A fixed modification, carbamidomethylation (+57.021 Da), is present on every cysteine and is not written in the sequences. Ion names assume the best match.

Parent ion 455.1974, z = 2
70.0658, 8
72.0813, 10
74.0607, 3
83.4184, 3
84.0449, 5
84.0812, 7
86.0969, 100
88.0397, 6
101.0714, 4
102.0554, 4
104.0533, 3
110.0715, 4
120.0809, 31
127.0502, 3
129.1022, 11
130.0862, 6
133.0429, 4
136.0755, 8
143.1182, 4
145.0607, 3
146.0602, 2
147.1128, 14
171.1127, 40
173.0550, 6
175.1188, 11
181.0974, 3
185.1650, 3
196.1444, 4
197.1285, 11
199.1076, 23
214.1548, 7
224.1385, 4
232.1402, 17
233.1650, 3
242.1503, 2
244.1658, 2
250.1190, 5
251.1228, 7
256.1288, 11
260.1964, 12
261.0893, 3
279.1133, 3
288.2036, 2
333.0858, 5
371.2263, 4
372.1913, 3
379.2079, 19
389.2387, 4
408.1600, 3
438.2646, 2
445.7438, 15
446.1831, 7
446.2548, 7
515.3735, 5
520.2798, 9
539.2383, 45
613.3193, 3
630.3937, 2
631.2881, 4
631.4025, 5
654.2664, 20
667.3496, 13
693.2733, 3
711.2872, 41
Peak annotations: imm L/I (86.0969), imm D (88.0397), imm F (120.0809), imm C(cam) (133.0429), GD-CO internal (145.0607), a(2) (171.1127), GD internal (173.0550), y(1) (175.1188), b(2)-H2O (181.0974), b(2) (199.1076), y(2) (232.1402), b(3) (256.1288), GDC internal (333.0858), y(3) (379.2079), y(4) (539.2383), y(5) (654.2664), y(6)-H2O (693.2733), y(6) (711.2872)
ID: [Formyl]-GIGDCFGR
Estimated probability: 0.80
Neutral mass: 908.380 Da

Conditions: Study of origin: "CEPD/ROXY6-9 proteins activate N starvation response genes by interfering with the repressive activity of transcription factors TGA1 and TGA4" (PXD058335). Biological source: Arabidopsis thaliana. Sample conditions: strain: Col-0; material: root; treatment: biotin 150 µM, 1 h; extract: streptavidin pull-down of biotinylated proteins. Proteolytic enzyme: trypsin. Acquisition was done on Q Exactive HF. Note that fragments of known charge are reported as if singly charged.